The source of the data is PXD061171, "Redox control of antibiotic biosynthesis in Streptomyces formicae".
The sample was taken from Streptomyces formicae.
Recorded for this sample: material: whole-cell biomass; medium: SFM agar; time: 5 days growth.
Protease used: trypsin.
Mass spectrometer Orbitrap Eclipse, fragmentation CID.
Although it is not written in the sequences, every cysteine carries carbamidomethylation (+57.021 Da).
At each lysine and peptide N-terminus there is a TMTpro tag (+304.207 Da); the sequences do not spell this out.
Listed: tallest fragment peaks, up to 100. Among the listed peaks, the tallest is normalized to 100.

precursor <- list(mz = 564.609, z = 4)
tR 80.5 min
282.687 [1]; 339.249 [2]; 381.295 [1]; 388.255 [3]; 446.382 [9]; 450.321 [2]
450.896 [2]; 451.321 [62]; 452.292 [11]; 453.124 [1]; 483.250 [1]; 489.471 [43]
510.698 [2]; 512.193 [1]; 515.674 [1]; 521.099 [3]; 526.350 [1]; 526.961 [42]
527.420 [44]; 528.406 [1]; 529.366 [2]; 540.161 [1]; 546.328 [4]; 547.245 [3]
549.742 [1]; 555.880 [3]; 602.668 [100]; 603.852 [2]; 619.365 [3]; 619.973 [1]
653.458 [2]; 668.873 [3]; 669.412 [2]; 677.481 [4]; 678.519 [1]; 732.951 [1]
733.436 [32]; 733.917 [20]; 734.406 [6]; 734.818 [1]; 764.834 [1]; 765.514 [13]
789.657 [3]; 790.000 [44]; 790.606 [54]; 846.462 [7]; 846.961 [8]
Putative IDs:
1) KVDATNVELILK	90%
Calculated mass: 2254.4082 Da
Matched intensity: 26%
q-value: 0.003
From protein: ABC-type dipeptide transport system, periplasmic component (KY5_2634, A0A291Q7R3)
Location: 171-182
Protein's organism: Streptomyces formicae
Neutral mass: 2254.407 Da
Stretches of unproven order: K1-N6, V7-E8
Peak assignments:
451.321: y1
677.481: y3
339.249: y3 2+
619.365: b6 2+
733.436: b8 2+
790.000: b9 2+